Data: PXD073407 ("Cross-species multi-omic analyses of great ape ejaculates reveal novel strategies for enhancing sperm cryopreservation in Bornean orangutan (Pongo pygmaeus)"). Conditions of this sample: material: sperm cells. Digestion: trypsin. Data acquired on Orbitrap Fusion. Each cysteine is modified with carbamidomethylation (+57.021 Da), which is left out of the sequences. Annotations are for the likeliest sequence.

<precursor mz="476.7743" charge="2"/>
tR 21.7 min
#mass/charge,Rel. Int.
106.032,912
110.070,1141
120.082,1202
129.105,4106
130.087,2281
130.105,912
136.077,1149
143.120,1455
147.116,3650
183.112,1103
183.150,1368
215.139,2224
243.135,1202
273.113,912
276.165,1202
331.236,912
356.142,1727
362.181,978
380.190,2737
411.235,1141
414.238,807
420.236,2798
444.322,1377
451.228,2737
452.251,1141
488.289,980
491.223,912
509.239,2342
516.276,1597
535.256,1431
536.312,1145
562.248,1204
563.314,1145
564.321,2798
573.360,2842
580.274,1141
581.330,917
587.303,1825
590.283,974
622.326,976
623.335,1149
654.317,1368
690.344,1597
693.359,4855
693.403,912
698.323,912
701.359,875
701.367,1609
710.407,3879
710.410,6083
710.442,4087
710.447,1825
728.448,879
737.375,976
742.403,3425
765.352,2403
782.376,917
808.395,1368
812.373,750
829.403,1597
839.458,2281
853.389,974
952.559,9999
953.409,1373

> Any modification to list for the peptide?
Modifications to report: none.

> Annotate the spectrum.
110.070 is H immonium, 130.087 is y1-NH3, 147.116 is y1, 215.139 is a2, 243.135 is b2, 331.236 is y3, 362.181 is b3-H2O, 380.190 is b3, 411.235 is y7-H2O^2, 420.236 is y7^2, 444.322 is y4, 451.228 is int. HELA, 491.223 is b4-H2O, 509.239 is b4, 573.360 is y5, 622.326 is b5, 693.359 is b6, 693.403 is y6-NH3, 710.410 is y6, 839.458 is y7

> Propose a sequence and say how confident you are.
LEHELAIK
Confidence in the match: 99%

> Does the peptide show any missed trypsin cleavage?
Zero.